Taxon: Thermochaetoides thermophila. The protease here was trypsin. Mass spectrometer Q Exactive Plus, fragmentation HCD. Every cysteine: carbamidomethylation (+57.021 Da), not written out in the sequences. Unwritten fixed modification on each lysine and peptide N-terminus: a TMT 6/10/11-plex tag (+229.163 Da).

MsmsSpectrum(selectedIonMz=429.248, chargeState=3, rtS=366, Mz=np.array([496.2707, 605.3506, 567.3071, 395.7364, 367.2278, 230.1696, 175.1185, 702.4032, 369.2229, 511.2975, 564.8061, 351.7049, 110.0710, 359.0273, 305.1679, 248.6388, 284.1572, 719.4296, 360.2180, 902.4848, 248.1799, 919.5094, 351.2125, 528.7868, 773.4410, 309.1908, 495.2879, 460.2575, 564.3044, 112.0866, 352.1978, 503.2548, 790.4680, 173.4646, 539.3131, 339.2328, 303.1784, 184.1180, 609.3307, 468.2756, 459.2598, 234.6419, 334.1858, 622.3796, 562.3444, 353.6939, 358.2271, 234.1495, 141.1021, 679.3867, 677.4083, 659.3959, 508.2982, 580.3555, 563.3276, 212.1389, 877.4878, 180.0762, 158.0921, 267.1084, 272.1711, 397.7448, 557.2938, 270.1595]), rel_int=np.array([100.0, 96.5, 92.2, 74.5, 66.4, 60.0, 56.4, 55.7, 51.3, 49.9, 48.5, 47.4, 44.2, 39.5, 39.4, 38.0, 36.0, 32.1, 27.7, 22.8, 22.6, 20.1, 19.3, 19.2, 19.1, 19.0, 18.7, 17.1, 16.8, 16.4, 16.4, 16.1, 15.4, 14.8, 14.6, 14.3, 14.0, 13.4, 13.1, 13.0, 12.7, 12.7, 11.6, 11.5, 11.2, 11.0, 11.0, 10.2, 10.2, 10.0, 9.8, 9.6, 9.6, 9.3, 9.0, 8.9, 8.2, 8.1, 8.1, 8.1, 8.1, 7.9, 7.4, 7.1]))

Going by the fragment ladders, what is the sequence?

Neutral precursor mass: 1284.722 Da, from m/z 429.248 at charge 3+.

Starting from water plus a proton (19.018), the y series reads from the C-terminus:
y1 175.1185: +156.1007 = R
y2 272.1711: +97.0526 = P
y3 369.2229: +97.0518 = P
y5 622.3796: +253.1567 = a gap (could be P + R, in either order)
y6 719.4296: +97.0500 = P
y7 790.4680: +71.0384 = A
y8 919.5094: +129.0414 = E
Difference between MH+ and the last y ion: 366.22 = H with the terminal +229.16

b ions: N-terminus first, starting mass one proton (1.007):
b1 367.2278: +366.2205 = H with the terminal +229.16
b2 496.2707: +129.0429 = E
b3 567.3071: +71.0364 = A

Sequence with mass gaps: HEAP{253.1567}PPR.

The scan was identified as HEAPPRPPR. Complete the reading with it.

253.1567 = PR (calculated 253.154)
Whole peptide: calculated 1284.725 Da, measured 1284.722.

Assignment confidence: 99%
Assignments: immonium H (110.0710); immonium R-NH3 (112.0866); y1-NH3 (158.0921); y1 (175.1185); b1^2+ (184.1180); whole tag (230.1696); b2^2+ (248.6388); y2 (272.1711); b3^2+ (284.1572); y5-NH3^2+ (303.1784); a1 (339.2328); y3-H2O (351.2125); y6-NH3^2+ (351.7049); y3-NH3 (352.1978); y6^2+ (360.2180); b1 (367.2278); y3 (369.2229); y7^2+ (395.7364); b6^2+ (459.2598); y8^2+ (460.2575); a2 (468.2756); b2 (496.2707); y4-NH3 (508.2982); a3 (539.3131); b3 (567.3071); y5-NH3 (605.3506); y5 (622.3796); y6-NH3 (702.4032); y6 (719.4296); y7-NH3 (773.4410); y7 (790.4680); y8-NH3 (902.4848); y8 (919.5094)